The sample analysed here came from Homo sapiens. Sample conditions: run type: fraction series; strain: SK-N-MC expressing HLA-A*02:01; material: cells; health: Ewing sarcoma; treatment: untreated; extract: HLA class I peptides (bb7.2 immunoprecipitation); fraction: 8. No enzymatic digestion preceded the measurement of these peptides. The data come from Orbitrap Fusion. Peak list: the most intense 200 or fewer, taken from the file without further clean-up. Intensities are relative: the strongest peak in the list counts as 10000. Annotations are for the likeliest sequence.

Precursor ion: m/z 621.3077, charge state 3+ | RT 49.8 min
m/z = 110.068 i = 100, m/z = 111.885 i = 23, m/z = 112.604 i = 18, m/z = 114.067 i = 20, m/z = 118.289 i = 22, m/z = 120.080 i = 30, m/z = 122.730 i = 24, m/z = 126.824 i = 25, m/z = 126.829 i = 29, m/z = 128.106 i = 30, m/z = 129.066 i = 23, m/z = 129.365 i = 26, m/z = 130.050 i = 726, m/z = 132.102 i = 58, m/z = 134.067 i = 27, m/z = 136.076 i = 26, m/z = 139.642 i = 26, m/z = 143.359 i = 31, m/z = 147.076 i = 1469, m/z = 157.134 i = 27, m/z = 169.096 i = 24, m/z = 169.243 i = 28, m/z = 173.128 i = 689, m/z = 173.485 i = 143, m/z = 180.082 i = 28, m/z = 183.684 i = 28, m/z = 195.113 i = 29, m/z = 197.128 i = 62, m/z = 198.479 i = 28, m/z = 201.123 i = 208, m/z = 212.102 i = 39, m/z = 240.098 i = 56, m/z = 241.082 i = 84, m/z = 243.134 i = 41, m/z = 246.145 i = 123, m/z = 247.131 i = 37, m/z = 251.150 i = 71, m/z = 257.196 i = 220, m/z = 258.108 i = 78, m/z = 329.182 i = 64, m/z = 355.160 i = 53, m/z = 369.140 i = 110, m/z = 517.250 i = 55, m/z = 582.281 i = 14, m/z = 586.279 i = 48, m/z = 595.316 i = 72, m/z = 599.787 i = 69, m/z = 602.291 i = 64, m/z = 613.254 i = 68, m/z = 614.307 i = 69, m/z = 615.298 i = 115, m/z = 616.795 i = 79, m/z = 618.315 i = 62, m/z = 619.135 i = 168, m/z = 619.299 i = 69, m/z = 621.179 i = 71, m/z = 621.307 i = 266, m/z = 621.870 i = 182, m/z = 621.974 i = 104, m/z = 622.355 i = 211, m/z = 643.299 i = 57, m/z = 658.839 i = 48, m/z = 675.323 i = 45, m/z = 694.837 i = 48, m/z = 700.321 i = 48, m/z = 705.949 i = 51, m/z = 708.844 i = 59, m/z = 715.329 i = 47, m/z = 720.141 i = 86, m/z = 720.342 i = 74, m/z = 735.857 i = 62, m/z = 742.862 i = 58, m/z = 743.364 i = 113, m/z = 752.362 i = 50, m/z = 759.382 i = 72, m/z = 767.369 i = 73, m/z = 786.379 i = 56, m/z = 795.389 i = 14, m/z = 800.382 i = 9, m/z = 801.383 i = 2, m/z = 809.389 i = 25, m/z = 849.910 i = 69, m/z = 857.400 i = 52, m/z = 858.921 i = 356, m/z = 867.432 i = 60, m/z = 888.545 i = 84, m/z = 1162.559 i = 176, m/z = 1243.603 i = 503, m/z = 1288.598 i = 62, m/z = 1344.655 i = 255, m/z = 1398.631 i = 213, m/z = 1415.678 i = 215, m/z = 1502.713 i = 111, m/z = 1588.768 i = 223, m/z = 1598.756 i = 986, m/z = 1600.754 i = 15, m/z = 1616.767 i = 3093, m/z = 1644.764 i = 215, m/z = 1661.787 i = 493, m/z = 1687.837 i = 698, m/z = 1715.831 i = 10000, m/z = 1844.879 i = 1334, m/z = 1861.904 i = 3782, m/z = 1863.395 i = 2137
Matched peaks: b(15) (1715.831), prec (1861.904), b(14) (1616.767), y(1) (147.076), b(14)-H2O (1598.756), y(1)-NH3 (130.050), a(15) (1687.837), a(2) (173.128), y(14) (1661.787), prec 3+ (621.307), b(11) (1344.655), a(14) (1588.768), b(12) (1415.678), y(14)-NH3 (1644.764), b(2) (201.123), y(2) (246.145), prec-H2O 3+ (615.298), b(13) (1502.713), int(QE) (258.108), y(13) 2+ (767.369), int(HL) (251.150), b(15)-NH3 2+ (849.910), b(3) (329.182), b(13)-H2O 2+ (742.862), int(QE-H2O) (240.098), int(IEHH) (517.250), b(5) (586.279), b(6) (715.329), int(EI) (243.134), y(1)-H2O (129.066)
Potential peptides: {"SLQEQEIEHHLASNVQ": "90%"}
PTMs: none
Calculated monoisotopic mass: 1860.8966 Da
Explained intensity: 74%
Backbone bonds with an ion: 9 of 15
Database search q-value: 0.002
Protein: Coiled-coil domain-containing protein 50 (CCDC50, Q8IVM0)
Residues: 32-47
Observed mass: 1860.901 Da